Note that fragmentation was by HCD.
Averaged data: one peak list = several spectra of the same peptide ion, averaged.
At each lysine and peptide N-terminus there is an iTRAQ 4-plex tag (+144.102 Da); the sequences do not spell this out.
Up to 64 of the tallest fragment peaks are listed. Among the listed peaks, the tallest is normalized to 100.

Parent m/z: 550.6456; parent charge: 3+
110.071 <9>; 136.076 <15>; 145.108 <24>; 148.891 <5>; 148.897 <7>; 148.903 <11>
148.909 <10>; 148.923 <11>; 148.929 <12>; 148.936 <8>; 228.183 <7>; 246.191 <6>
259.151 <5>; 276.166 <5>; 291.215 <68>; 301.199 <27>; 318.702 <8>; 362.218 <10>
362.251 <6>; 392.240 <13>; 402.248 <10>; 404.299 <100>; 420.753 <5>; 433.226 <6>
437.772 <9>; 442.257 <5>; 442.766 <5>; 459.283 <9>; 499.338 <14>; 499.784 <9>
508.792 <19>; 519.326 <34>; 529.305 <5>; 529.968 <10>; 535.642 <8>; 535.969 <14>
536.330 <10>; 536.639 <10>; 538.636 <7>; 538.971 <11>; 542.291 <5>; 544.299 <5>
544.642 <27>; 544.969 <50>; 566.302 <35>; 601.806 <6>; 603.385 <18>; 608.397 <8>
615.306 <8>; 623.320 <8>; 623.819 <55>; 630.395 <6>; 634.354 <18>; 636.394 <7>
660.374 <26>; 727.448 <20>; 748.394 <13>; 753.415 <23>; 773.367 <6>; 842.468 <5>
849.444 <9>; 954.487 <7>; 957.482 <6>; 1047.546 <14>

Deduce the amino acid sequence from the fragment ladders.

The precursor ion at m/z 550.6456 carries charge 3+, so its neutral mass is 1648.915 Da.

y series, reading in from the C-terminus, initial value water plus a proton (19.018):
y1 291.215: +272.197 = K(+144.10)
y2 404.299: +113.084 = L/I
y3 519.326: +115.027 = D
y4 634.354: +115.028 = D
y5 748.394: +114.040 = N
y6 849.444: +101.050 = T
y8 1047.546: +198.102 = a gap that fits P + T (order open)
The gap from the last y ion to the whole peptide (MH+) is 602.38, which corresponds to a gap that fits K(+144.10) + W, after taking off the terminal +144.10 (order open)

Sequence with mass gaps: [602.38][198.102]TNDDLK. Mass does not tell L from I, so L stands for either.

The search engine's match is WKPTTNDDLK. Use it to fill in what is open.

602.38 = [iTRAQ4plex]-WK[iTRAQ4plex] (calculated 602.378)
198.102 = PT (calculated 198.100)
Calculated mass 1648.915 Da; observed 1648.915 Da.

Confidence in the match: confident
Explained peaks: 291.215 -> y1, 404.299 -> y2, 519.326 -> y3, 634.354 -> y4, 748.394 -> y5, 849.444 -> y6, 1047.546 -> y8, 660.374 -> y9(2+), 603.385 -> b2, 508.792 -> b6(2+), 566.302 -> b7(2+), 623.819 -> b8(2+), 392.240 -> b4-18(2+), 442.766 -> b5-18(2+), 499.784 -> b6-18(2+), 615.306 -> b8-17(2+), 544.642 -> parent-18(3+), 544.969 -> parent-17(3+), 145.108 -> intact tag